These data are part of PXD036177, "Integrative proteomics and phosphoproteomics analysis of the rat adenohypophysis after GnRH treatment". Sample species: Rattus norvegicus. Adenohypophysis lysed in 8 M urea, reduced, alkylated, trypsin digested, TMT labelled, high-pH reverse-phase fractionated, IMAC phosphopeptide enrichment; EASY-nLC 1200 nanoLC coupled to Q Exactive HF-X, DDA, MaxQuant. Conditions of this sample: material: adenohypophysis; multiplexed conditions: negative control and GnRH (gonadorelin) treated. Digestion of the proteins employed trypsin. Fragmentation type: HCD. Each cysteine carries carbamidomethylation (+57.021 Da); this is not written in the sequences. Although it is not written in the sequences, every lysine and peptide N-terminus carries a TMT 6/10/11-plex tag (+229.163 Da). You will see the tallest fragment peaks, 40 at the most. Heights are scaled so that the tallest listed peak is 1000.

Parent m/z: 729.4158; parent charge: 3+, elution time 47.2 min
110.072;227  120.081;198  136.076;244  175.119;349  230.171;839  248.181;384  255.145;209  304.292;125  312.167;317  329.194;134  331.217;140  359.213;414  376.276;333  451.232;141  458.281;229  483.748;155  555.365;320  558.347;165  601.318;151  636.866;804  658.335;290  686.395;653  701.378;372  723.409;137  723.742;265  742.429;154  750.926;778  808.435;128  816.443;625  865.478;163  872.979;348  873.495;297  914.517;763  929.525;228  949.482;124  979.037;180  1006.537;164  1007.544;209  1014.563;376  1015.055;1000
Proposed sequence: EVLDKNDMVELLGPR
Est. probability: 99%
Chemical formula: C90[13C]8H166N22[15N]2O29S
Precursor error: +3.4 ppm
Backbone bonds with an ion: 9 of 14
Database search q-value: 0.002
Organism: Rattus norvegicus
Precursor neutral mass: 2185.226 Da
Peak labels: 230.171 whole tag | 636.866 b7 2+ | 750.926 y11 2+ | 914.517 y8 | 686.395 b4 | 816.443 b10 2+ | 359.213 b1 | 175.119 y1 | 872.979 b11 2+ | 555.365 y5 | 312.167 y3-NH3 | 723.742 p-NH3 3+ | 458.281 b2 | 929.525 b12 2+ | 255.145 y2-NH3 | 331.217 a1 | 723.409 p-H2O 3+ | 329.194 y3 | 808.435 y12 2+